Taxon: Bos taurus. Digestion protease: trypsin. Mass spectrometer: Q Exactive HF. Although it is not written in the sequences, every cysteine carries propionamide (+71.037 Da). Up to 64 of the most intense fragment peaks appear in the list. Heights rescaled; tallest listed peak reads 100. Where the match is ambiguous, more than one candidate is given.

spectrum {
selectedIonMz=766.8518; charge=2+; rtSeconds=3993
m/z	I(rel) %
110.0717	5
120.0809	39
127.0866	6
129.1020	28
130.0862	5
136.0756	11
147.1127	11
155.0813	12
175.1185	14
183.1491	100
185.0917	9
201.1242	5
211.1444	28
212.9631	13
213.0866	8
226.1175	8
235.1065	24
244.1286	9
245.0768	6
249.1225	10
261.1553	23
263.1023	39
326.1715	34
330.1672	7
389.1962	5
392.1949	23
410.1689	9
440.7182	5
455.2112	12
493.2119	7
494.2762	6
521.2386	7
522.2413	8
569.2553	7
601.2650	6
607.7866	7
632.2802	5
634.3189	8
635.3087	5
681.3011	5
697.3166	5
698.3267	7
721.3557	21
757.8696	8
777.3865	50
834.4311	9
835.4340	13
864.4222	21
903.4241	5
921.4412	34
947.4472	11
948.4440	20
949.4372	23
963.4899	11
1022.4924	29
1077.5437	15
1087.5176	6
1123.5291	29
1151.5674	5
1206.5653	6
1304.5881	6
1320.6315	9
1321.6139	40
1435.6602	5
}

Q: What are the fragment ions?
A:
- y7, 777.3865
- b2, 263.1023
- immonium F, 120.0809
- y9, 921.4412
- y10, 1022.4924
- y11, 1123.5291
- a2, 235.1065
- y8, 864.4222
- y1, 175.1185
- b3, 410.1689
- b4-H2O, 493.2119
- y4, 494.2762
- y7 2+, 389.1962
- y9-H2O, 903.4241

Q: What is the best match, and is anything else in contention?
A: DFFTTGSPGETAFR 99%

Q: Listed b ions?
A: b2 and b3.

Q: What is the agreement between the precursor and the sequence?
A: By calculation the m/z is 766.8544, which means an error of -3.4 ppm.

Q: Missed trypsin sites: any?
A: Zero.

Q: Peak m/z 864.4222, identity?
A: You are looking at y8 at m/z 864.4222, which corresponds to the last 8 residues (SPGETAFR), charge 1+.